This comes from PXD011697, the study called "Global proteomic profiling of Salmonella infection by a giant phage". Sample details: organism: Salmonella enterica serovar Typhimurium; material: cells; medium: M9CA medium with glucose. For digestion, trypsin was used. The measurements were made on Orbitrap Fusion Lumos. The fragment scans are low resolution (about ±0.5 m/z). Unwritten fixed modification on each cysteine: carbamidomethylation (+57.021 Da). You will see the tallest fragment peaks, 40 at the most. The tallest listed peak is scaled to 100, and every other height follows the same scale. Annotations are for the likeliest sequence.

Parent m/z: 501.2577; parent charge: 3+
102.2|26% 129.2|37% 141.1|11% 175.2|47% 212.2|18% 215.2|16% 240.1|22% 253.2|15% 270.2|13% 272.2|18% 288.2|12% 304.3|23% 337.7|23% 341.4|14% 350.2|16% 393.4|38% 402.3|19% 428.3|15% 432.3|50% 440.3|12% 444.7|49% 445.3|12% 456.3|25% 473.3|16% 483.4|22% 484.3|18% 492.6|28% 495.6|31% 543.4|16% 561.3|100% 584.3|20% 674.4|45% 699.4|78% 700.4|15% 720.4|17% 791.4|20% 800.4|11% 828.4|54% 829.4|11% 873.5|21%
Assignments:
y1 +R: 175.2
y2 +E: 304.3
y3 +K: 432.3
y4 +E: 561.3
y5 +L: 674.4
y5²⁺: 337.7
y6²⁺ +E: 402.3
b2 +IR: 270.2
b4 +GE: 456.3
b5 +Q: 584.3
b6 +D: 699.4
b6²⁺: 350.2
b7 +E: 828.4
y4-H2O: 543.4
y6-H2O²⁺: 393.4
b2-NH3: 253.2
b6-H2O²⁺: 341.4
a4: 428.3
parent-H2O³⁺: 495.6
b6 iso1: 700.4
b7 iso1: 829.4
Call: IRGEQDELEKER (99%)
Chemical formula: C61H104N20O24; Error: -1.3 ppm; Intensity explained: 63%; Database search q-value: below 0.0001; Neutral mass: 1500.751 Da; Residues the ladder does not order: I1-R2, G3-E4